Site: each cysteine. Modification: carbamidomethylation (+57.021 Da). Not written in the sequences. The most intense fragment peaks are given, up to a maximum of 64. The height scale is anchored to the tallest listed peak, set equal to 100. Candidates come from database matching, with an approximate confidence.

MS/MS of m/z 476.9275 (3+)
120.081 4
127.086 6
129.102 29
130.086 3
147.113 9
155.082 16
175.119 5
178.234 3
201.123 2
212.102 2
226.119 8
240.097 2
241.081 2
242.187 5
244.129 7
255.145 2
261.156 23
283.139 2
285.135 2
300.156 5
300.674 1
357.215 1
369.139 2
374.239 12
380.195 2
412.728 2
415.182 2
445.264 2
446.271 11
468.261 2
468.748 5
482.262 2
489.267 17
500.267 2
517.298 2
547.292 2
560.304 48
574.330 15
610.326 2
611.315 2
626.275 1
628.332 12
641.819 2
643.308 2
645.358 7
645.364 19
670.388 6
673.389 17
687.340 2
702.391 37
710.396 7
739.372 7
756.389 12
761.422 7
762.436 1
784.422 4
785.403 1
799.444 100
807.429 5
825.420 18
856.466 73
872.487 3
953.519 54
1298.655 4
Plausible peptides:
1. LKEEQQLADINK | near certain
PTMs: none
Molecular formula: C61H105N17O22
Share of listed intensity explained: 32%
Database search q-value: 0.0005
Protein's organism: Trichoplusia ni
Observed mass: 1427.761 Da
Residues the ladder does not order: L1-K2
Peak identities:
560.304	y(5)
129.102	y(1)-18
261.156	y(2)
489.267	y(4)
673.389	y(6)
374.239	y(3)
628.332	b(5)
756.389	b(6)
147.113	y(1)
244.129	y(2)-17
300.156	int(LAD)
242.187	b(2)
1298.655	y(11)-17
784.422	y(7)-17
130.086	y(1)-17
482.262	b(4)-18
500.267	b(4)
357.215	y(3)-17

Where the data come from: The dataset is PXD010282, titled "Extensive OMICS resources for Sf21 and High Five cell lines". Species listed for the study: Spodoptera frugiperda and Trichoplusia ni. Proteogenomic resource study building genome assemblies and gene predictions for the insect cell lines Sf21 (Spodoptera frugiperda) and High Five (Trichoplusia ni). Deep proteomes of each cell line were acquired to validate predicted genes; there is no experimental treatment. Recorded for this sample: strain: High Five; material: cells; extract: tryptic peptides, high pH reversed-phase prefractionated; method: MaxQuant Andromeda peak list, HCD FTMS. Digested with trypsin. Fragment m/z values are singly charged equivalents where a charge could be assigned, and as recorded otherwise.